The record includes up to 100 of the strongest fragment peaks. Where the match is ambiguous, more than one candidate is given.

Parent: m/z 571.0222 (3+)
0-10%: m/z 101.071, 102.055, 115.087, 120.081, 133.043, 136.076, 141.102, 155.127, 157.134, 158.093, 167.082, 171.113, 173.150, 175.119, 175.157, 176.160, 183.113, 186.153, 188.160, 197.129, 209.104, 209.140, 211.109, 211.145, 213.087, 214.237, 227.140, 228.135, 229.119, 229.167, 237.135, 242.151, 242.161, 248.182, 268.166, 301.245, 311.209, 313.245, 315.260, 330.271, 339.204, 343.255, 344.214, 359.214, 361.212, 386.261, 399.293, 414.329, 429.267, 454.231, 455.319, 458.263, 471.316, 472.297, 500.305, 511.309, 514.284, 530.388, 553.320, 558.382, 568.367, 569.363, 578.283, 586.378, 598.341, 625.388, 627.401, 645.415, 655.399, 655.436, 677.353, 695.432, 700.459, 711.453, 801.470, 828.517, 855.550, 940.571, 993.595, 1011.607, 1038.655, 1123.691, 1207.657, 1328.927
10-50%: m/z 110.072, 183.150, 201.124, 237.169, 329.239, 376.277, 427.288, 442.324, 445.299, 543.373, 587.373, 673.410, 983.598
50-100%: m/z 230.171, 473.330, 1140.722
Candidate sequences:
#1 DLSK[TMT6plex]PIGALNPK[TMT6plex] 95%
Molecular formula: C72[13C]8H137N17[15N]2O21
Precursor mass error: +0.1 ppm
Bonds covered: 8 of 11
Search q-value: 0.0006
Precursor neutral mass: 1710.045 Da
Fragment matches: 201.124: a2; 211.109: b2-H2O; 229.119: b2; 230.171: tag ion; 237.169: y2++; 242.151: internal-IGA; 268.166: internal-PIG; 339.204: internal-PIGA; 376.277: y1; 455.319: y2-H2O; 473.330: y2; 558.382: internal-LSK[TMT6plex]; 569.363: y3-H2O; 587.373: y3; 645.415: a4; 655.399: b4-H2O; 655.436: internal-LSK[TMT6plex]P; 673.410: b4; 700.459: y4; 828.517: y6; 940.571: b7; 993.595: b8-H2O; 1011.607: b8; 1038.655: y8

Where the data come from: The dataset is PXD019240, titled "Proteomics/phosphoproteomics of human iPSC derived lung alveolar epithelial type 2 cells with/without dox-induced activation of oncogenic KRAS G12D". Organism(s): Homo sapiens. Conditions of this sample: strain: iPSC line with NKX2-1 GFP and SFTPC tdTomato reporters; material: iPSC-derived alveolar epithelial type 2 cells; genotype: doxycycline-inducible KRAS G12D in AAVS1; extract: whole proteome; tmt mix: doxycycline vs vehicle. Protein digestion was performed with trypsin. Instrument for these spectra: Q Exactive HF-X. Fragments with a clear isotope pattern were recalculated as singly charged ions.